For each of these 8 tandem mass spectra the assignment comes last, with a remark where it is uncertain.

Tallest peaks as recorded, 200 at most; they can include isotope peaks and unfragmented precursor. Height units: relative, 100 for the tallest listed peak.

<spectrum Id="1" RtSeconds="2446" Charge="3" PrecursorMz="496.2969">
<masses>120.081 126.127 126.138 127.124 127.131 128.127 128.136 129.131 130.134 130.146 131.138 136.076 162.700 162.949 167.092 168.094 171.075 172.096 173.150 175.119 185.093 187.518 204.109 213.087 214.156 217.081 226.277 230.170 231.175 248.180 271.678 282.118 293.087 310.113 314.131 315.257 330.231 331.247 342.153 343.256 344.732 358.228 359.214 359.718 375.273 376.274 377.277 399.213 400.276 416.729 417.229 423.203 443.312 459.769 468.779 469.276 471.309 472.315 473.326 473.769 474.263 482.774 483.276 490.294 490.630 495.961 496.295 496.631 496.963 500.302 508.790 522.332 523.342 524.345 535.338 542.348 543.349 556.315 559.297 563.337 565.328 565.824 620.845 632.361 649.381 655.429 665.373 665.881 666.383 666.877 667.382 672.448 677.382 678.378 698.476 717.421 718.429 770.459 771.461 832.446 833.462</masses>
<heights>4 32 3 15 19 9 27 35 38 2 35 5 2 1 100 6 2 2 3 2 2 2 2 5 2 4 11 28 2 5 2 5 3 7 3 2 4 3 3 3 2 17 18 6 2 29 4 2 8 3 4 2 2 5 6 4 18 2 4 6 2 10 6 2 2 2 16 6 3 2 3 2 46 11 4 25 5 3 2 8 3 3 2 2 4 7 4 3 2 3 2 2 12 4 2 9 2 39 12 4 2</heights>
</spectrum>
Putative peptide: (tmt)-QLALDH(cam)FK(tmt)
Conf.: 0.90
Also possible: -
Molecular formula: C63[13C]8H113N15[15N]2O17
Error: -1.4 ppm
Taxon: Homo sapiens
Labelled peaks:
523.342 → y2
770.459 → b5
130.134 → tag reporter
131.138 → tag reporter
129.131 → tag reporter
126.127 → tag reporter
376.274 → y1
230.170 → whole tag
128.136 → tag reporter
542.348 → b3
127.131 → tag reporter
359.214 → y3^2
471.309 → b2
358.228 → b1
496.295 → precursor^3
127.124 → tag reporter
771.461 → b5 13C
524.345 → y2 13C
482.774 → b6^2
717.421 → y3
128.127 → tag reporter
655.429 → b4
310.113 → int. DH(cam)
359.718 → y3^2 13C
473.769 → b6-H2O^2
483.276 → b6^2 13C
496.631 → precursor^3 13C
543.349 → b3 13C
282.118 → int. DH(cam)-CO
330.231 → a1
832.446 → y4
120.081 → imm(F)
377.277 → y1 13C
496.963 → precursor^3 13C2
342.153 → int. H(cam)F
508.790 → y6^2
416.729 → y4^2
565.328 → y7^2
565.824 → y7^2 13C
490.294 → precursor-H2O^3
472.315 → b2 13C
130.146 → tag reporter
474.263 → b6-NH3^2
490.630 → precursor-H2O^3 13C
231.175 → whole tag 13C
718.429 → y3 13C
443.312 → a2

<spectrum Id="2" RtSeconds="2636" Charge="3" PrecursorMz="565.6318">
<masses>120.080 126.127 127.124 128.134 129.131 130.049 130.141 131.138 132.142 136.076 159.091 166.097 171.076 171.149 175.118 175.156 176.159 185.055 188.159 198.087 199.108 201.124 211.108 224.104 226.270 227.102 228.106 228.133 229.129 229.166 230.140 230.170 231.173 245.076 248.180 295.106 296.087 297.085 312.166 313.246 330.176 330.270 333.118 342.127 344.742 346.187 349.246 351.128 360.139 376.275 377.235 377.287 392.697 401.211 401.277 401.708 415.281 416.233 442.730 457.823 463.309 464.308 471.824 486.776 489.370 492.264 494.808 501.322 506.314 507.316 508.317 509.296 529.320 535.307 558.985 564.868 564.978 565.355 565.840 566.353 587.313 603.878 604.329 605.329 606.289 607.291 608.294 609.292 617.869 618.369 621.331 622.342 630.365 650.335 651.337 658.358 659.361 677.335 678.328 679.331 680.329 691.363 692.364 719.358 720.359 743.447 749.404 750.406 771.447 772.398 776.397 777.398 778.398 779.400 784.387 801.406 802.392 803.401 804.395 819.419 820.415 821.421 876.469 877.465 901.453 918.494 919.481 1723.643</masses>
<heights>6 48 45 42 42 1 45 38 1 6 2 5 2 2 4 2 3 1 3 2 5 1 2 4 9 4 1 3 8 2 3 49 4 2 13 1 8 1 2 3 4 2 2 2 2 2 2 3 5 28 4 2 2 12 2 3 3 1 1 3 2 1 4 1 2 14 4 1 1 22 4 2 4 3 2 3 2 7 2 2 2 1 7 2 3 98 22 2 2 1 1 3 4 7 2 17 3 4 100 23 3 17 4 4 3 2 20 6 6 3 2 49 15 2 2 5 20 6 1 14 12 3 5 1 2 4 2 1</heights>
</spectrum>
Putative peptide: (tmt)-FDDAVVQS(-h2o)DMK(tmt)
Conf.: 0.65
Also possible: (tmt)-FDDAVVQSD(-h2o)MK(tmt), 0.25
Same sequence; the site is what is uncertain.
Taxon: Homo sapiens
Labelled peaks under the best match:
678.328 → b4
607.291 → b3
230.170 → whole tag
777.398 → b5
126.127 → tag reporter
130.141 → tag reporter
127.124 → tag reporter
129.131 → tag reporter
128.134 → tag reporter
131.138 → tag reporter
376.275 → y1
679.331 → b4 13C
608.294 → b3 13C
507.316 → y2
749.404 → a5
802.392 → y5-NH3
691.363 → y4
778.398 → b5 13C
819.419 → y5
492.264 → b2
820.415 → y5 13C
401.211 → y5-H2O^2
650.335 → a4
604.329 → y3-H2O
803.401 → y5-NH3 13C
750.406 → a5 13C
120.080 → imm(F)
876.469 → b6
801.406 → y5-H2O
692.364 → y4 13C
918.494 → y6
231.173 → whole tag 13C
508.317 → y2 13C
377.235 → b1
622.342 → y3
680.329 → b4 13C2
821.421 → y5 13C2
228.133 → int. VQ
901.453 → y6-NH3
779.400 → b5 13C2
609.292 → b3 13C2
198.087 → int. QS(-h2o)
349.246 → a1
346.187 → y4^2
605.329 → y3-H2O 13C
651.337 → a4 13C
877.465 → b6 13C
132.142 → tag reporter 13C
185.055 → int. S(-h2o)D

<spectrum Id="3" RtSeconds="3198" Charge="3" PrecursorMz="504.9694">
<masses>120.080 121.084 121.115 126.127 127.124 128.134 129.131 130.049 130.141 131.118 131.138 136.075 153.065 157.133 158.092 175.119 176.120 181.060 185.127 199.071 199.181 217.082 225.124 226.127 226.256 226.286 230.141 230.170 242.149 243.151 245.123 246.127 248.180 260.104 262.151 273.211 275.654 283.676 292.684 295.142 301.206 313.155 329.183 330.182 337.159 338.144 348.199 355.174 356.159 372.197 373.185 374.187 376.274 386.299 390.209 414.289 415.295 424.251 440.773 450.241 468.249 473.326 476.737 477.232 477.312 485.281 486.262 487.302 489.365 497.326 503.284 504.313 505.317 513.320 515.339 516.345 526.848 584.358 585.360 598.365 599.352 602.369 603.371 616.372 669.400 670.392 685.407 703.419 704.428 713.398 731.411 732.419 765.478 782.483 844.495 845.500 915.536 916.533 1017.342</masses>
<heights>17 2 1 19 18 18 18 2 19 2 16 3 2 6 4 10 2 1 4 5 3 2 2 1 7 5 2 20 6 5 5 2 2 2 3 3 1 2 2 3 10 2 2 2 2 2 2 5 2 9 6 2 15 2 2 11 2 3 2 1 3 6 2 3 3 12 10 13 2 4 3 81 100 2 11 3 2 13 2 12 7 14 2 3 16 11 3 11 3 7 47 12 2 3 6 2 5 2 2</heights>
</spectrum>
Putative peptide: unassigned

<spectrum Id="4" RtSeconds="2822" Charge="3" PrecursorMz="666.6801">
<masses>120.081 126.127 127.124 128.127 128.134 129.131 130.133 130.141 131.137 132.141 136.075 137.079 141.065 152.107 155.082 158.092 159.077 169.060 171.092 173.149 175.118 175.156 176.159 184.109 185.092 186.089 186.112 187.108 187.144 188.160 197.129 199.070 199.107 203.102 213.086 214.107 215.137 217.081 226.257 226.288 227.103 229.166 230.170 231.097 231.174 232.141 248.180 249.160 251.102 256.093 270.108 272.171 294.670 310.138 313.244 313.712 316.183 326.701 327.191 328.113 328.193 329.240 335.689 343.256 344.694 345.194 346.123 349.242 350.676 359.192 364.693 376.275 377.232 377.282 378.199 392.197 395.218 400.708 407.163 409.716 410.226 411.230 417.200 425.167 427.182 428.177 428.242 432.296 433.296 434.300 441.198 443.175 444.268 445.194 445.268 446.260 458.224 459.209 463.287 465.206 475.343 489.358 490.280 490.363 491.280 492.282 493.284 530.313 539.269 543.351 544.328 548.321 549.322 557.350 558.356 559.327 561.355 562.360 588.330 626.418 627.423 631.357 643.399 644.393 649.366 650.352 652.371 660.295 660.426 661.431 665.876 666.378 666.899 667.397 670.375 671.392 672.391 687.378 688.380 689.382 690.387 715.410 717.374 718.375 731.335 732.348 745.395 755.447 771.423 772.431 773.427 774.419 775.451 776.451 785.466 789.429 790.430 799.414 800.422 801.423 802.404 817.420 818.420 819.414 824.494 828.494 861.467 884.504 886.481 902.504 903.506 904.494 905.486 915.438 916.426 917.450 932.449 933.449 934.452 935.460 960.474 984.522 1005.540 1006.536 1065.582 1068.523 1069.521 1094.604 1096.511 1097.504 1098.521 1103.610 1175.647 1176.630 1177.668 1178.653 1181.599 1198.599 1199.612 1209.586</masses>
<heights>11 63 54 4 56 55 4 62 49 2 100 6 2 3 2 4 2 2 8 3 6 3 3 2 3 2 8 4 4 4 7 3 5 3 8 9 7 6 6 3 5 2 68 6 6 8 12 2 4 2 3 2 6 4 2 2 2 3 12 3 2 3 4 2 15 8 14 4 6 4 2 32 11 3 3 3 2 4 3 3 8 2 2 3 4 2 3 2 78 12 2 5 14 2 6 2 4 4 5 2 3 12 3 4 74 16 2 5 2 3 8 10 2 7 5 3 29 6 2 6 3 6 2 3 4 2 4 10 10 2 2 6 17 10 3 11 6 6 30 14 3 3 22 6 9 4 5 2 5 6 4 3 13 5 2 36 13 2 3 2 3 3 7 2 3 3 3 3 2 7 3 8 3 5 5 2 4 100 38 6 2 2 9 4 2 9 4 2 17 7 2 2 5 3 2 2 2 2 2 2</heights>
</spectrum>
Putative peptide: (tmt)-FNPETDYLTGT(-h2o)DGK(tmt)
Conf.: 0.80
Also possible: (tmt)-FNPETDYLTGTD(-h2o)GK(tmt), 0.05; something unlisted, 0.15
Same sequence; the site is what is uncertain.
Taxon: Homo sapiens
Labelled peaks under the best match:
136.075 → imm(Y)
933.449 → b6
433.296 → y2
491.280 → b2
230.170 → whole tag
126.127 → tag reporter
130.141 → tag reporter
128.134 → tag reporter
129.131 → tag reporter
127.124 → tag reporter
131.137 → tag reporter
934.452 → b6 13C
789.429 → y6
376.275 → y1
688.380 → y5
717.374 → b4
1096.511 → b7
492.282 → b2 13C
344.694 → y5^2
689.382 → a4
346.123 → int. ETD
790.430 → a5
434.300 → y2 13C
120.081 → imm(F)
548.321 → y3
1068.523 → a7
345.194 → y5^2 13C
213.086 → int. ET-H2O
197.129 → int. LT-H2O
215.137 → int. LT
818.420 → b5
902.504 → y7
231.097 → int. ET
718.375 → b4 13C
137.079 → imm(Y) 13C
231.174 → whole tag 13C
631.357 → y4
217.081 → int. TD
935.460 → b6 13C2
443.175 → int. PETD
915.438 → b6-H2O
530.313 → y3-H2O
227.103 → int. PE
916.426 → b6-NH3
199.107 → int. PE-CO
463.287 → a2
771.423 → y6-H2O
1069.521 → a7 13C
128.127 → tag reporter
349.242 → a1
130.133 → tag reporter
335.689 → y5-H2O^2
187.144 → int. LT-CO
199.070 → int. T(-h2o)D
377.282 → y1 13C
903.506 → y7 13C
378.199 → int. YLT
328.113 → int. ETD-H2O
670.375 → y5-H2O
690.387 → a4 13C
203.102 → int. ET-CO
884.504 → y7-H2O
159.077 → int. TG
141.065 → int. GT(-h2o)
395.218 → y6^2
588.330 → b3
493.284 → b2 13C2
1065.582 → y8
256.093 → int. GT(-h2o)D
1181.599 → a8
549.322 → y3 13C
132.141 → tag reporter 13C
316.183 → y4^2
1209.586 → b8

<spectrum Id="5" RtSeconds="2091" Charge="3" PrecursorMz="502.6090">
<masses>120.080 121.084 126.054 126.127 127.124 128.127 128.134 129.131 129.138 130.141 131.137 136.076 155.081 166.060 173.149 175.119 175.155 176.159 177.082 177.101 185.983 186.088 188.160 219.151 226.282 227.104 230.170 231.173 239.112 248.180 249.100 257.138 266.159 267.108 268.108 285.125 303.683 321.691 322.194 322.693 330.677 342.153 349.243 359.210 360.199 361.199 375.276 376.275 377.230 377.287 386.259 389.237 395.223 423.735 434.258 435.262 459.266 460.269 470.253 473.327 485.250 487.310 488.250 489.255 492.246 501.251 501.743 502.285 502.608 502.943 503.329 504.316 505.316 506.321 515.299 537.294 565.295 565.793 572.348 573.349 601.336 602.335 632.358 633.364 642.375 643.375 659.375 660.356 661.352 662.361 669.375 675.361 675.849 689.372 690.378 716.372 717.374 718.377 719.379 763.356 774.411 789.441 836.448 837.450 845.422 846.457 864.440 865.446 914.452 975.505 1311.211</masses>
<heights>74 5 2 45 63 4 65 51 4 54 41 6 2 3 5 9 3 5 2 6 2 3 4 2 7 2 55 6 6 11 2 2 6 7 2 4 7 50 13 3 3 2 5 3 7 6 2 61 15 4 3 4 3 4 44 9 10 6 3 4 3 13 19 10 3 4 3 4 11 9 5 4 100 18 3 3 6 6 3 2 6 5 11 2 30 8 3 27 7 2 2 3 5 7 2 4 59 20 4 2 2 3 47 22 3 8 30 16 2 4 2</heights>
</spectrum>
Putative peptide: (tmt)-FGPEGFHEK(tmt)
Conf.: 0.99
Also possible: -
Molecular formula: C65[13C]8H106N14[15N]2O18
Error: -1.9 ppm
Taxon: Homo sapiens
Labelled peaks:
505.316 → y2
120.080 → imm(F)
128.134 → tag reporter
127.124 → tag reporter
376.275 → y1
717.374 → b5
230.170 → whole tag
130.141 → tag reporter
129.131 → tag reporter
321.691 → y3^2
836.448 → a6
126.127 → tag reporter
434.258 → b2
131.137 → tag reporter
642.375 → y3
864.440 → b6
660.356 → b4
837.450 → a6 13C
718.377 → b5 13C
506.321 → y2 13C
865.446 → b6 13C
322.194 → y3^2 13C
487.310 → y2-H2O
502.608 → precursor^3
632.358 → a4
435.262 → b2 13C
502.943 → precursor^3 13C
643.375 → y3 13C
846.457 → y5
267.108 → int. HE
565.793 → y8^2 13C
565.295 → y8^2
231.173 → whole tag 13C
239.112 → int. HE-CO
349.243 → a1
121.084 → imm(F) 13C
128.127 → tag reporter
719.379 → b5 13C2
129.138 → tag reporter
423.735 → y5^2
975.505 → y6
789.441 → y4
322.693 → y3^2 13C2
492.246 → b7-H2O^2
395.223 → y4^2
342.153 → int. GFH
268.108 → int. HE 13C
155.081 → int. GP
227.104 → int. PE
633.364 → a4 13C

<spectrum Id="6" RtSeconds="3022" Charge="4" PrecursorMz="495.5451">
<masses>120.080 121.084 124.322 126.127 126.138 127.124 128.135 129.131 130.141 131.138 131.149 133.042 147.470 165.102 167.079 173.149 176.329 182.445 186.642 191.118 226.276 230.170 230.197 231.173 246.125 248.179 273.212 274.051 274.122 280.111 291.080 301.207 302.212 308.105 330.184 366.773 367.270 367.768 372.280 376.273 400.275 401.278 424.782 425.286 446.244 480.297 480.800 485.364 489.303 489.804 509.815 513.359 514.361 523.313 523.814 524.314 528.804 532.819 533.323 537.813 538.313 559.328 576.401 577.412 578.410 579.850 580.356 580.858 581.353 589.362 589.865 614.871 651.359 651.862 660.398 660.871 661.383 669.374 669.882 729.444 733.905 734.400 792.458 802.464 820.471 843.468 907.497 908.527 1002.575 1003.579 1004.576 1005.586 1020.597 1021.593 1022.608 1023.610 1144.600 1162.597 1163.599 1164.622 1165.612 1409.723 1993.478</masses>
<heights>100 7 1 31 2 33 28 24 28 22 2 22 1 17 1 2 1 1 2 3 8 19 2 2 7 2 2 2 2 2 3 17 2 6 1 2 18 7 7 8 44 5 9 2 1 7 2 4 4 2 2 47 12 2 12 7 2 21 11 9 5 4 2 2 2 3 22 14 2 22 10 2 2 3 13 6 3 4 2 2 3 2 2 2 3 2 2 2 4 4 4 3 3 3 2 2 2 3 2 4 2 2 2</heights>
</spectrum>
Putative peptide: no reliable match

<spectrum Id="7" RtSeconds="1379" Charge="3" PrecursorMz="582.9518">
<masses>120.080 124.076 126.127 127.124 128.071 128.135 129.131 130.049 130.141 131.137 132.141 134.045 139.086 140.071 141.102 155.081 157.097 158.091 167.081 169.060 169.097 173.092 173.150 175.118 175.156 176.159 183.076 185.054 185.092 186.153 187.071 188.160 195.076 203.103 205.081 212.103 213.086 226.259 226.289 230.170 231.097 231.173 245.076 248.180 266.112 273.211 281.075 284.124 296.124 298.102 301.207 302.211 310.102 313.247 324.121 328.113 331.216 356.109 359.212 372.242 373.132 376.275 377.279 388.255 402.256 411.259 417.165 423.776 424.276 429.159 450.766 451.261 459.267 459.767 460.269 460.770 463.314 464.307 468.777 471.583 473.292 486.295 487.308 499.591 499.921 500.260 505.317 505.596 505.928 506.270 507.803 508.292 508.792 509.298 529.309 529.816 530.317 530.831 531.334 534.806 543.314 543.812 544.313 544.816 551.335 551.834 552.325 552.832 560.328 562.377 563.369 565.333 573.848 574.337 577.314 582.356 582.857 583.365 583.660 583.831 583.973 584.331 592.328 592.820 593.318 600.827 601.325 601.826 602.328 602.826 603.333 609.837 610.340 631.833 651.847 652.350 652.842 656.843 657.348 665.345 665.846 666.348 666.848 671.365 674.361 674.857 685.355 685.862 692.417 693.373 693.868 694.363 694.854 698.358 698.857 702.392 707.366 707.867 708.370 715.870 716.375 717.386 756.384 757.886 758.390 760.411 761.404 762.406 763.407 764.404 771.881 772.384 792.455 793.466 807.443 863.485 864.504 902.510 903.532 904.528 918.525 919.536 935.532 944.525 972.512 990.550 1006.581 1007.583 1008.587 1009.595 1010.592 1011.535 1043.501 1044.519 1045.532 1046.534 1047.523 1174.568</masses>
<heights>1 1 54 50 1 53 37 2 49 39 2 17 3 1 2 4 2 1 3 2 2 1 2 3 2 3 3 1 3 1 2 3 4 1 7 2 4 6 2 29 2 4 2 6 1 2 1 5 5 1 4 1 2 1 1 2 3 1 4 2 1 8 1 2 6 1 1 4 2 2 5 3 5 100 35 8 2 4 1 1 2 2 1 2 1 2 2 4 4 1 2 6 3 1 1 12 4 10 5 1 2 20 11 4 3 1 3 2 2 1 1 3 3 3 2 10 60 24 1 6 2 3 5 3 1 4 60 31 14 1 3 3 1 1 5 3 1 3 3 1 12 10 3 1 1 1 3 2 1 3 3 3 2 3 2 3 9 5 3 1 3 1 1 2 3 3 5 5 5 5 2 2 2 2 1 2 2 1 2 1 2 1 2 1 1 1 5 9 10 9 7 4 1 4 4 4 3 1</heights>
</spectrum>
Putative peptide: (tmt)-ESK(tmt)DPADET(-h2o)EAD
Conf.: 0.70
Also possible: (tmt)-ESK(tmt)DPADE(-h2o)TEAD, 0.10; (tmt)-ESK(tmt)DPADETE(-h2o)AD, 0.05
Same sequence; the site is what is uncertain.
Taxon: Homo sapiens
Labelled peaks under the best match:
459.767 → b4^2
601.325 → b7^2
126.127 → tag reporter
128.135 → tag reporter
127.124 → tag reporter
130.141 → tag reporter
131.137 → tag reporter
129.131 → tag reporter
460.269 → b4^2 13C
601.826 → b7^2 13C
230.170 → whole tag
543.812 → b6^2
134.045 → y1
602.328 → b7^2 13C2
665.846 → b8^2
544.313 → b6^2 13C
666.348 → b8^2 13C
707.366 → b9^2
460.770 → b4^2 13C2
205.081 → y2
508.292 → b5^2
402.256 → b3^2
707.867 → b9^2 13C
284.124 → int. DPA
450.766 → b4-H2O^2
213.086 → int. DP
231.173 → whole tag 13C
359.212 → b1
544.816 → b6^2 13C2
508.792 → b5^2 13C
666.848 → b8^2 13C2
698.358 → b9-H2O^2
656.843 → b8-H2O^2
657.348 → b8-H2O^2 13C
708.370 → b9^2 13C2
331.216 → a1
185.092 → int. DP-CO
918.525 → b4
328.113 → int. DET(-h2o)
187.071 → y2-H2O
771.881 → b10^2
310.102 → int. DET(-h2o)-H2O
141.102 → int. PA-CO
772.384 → b10^2 13C
132.141 → tag reporter 13C
698.857 → b9-H2O^2 13C
169.097 → int. PA
473.292 → int. K(tmt)D
245.076 → int. DE
534.806 → b6-H2O^2
509.298 → b5^2 13C2
919.536 → b4 13C
602.826 → b7^2 13C3
417.165 → y4

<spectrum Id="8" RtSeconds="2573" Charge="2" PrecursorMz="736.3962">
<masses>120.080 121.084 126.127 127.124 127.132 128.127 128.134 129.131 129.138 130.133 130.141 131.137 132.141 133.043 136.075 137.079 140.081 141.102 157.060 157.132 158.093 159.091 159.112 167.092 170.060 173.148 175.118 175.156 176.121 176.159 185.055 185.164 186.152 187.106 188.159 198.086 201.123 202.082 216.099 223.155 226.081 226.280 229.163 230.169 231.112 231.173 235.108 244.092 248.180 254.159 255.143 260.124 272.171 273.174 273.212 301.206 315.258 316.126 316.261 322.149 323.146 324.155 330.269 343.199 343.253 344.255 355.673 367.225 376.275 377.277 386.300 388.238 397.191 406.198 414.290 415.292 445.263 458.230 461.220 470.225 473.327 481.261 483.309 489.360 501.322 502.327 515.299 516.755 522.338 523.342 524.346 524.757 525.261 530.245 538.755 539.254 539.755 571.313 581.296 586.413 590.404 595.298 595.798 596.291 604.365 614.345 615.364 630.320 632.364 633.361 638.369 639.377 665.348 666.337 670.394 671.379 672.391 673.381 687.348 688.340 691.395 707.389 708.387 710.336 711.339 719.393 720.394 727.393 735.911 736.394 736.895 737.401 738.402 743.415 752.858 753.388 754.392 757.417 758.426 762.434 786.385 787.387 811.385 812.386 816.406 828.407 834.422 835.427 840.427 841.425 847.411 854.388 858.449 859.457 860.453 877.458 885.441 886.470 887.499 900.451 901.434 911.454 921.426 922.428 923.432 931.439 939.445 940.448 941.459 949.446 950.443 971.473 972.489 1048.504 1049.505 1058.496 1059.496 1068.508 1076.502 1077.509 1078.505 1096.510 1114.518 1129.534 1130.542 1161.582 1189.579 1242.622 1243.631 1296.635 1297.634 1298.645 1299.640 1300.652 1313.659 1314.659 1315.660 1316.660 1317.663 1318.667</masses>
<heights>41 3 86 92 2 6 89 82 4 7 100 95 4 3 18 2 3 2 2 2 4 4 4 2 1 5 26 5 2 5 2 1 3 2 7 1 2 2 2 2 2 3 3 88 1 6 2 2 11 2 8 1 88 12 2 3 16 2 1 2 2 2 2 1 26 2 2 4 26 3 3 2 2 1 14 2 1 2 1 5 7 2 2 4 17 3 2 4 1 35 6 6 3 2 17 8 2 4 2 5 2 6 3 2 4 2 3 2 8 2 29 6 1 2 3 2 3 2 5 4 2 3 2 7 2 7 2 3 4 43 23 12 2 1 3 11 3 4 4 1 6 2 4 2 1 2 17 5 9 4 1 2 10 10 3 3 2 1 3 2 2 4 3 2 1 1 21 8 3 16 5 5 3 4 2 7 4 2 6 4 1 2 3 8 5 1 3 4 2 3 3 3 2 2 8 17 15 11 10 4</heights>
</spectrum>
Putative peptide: (tmt)-LASMSN(deam)DFK(tmt)
Conf.: 0.99
Also possible: -
Molecular formula: C59[13C]8H108N12[15N]2O20S
Error: -1.1 ppm
Taxon: Homo sapiens
Labelled peaks:
130.141 → tag reporter
131.137 → tag reporter
127.124 → tag reporter
128.134 → tag reporter
230.169 → whole tag
126.127 → tag reporter
129.131 → tag reporter
736.394 → precursor^2
120.080 → imm(F)
523.342 → y2
638.369 → y3
376.275 → y1
343.253 → b1
736.895 → precursor^2 13C
834.422 → b6
501.322 → b3
949.446 → b7
315.258 → a1
414.290 → b2
737.401 → precursor^2 13C2
753.388 → y4
840.427 → y5
1129.534 → y8
632.364 → b4
1058.496 → y7
719.393 → b5
130.133 → tag reporter
473.327 → a3
128.127 → tag reporter
524.346 → y2 13C
231.173 → whole tag 13C
639.377 → y3 13C
971.473 → y6
835.427 → b6 13C
950.443 → b7 13C
1130.542 → y8 13C
129.138 → tag reporter
1059.496 → y7 13C
841.425 → y5 13C
132.141 → tag reporter 13C
604.365 → a4
502.327 → b3 13C
727.393 → precursor-H2O^2
377.277 → y1 13C
121.084 → imm(F) 13C
754.392 → y4 13C
691.395 → a5
344.255 → b1 13C
415.292 → b2 13C
614.345 → b4-H2O
720.394 → b5 13C
483.309 → b3-H2O
127.132 → tag reporter
1096.510 → b8
816.406 → b6-H2O
931.439 → b7-H2O
316.261 → a1 13C

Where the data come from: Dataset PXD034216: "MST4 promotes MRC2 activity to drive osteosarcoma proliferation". Biological source: Homo sapiens. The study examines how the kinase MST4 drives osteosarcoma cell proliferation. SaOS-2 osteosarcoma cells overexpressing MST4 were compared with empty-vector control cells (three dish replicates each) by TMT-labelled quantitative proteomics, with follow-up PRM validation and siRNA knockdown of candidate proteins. Cell pellets lysed in SDT buffer, FASP trypsin digestion, TMT 6-plex labelling, high-pH reverse-phase fractionation, nanoLC C18 separation, Orbitrap data-dependent top10 HCD acquisition in positive mode. Conditions of this sample: strain: SaOS-2; material: osteosarcoma cells; tmt mix: MST4 overexpression and empty vector control, three replicates each. The proteins had been digested by trypsin. The spectra come from Orbitrap Fusion, and fragmentation was by HCD.